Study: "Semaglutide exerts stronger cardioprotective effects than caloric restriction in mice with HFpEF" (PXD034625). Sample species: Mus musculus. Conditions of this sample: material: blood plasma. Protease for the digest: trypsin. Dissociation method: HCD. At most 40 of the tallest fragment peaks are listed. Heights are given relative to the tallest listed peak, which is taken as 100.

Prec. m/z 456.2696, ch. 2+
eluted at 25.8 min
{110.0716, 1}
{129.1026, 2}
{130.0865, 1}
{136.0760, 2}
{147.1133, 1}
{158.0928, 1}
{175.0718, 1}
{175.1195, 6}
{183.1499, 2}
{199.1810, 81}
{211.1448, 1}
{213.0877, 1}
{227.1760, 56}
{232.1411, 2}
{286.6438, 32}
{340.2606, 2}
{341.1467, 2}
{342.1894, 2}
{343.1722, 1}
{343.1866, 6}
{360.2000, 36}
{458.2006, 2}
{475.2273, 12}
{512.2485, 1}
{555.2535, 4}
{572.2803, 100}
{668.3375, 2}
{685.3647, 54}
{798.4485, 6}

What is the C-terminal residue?
Arginine, symbol R.

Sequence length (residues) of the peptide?
Peptide length = 8 residues.

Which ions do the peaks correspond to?
y1 +R: 175.1195
y2 +G: 232.1411
y3 +Q: 360.2000
y4 +D: 475.2273
y5 +P: 572.2803
y5(2+): 286.6438
y6 +L: 685.3647
y6(2+): 343.1866
y7 +I: 798.4485
b2 +LI: 227.1760
b3 +L: 340.2606
y1-NH3: 158.0928
y3-H2O: 342.1894
y3-NH3: 343.1722
y4-NH3: 458.2006
y5-NH3: 555.2535
y6-NH3: 668.3375
a2: 199.1810
int. LP-CO: 183.1499
int. LP: 211.1448
int. PD: 213.0877
int. PDQ: 341.1467

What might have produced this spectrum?
LILPDQGR [99%]

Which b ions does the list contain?
b2 and b3.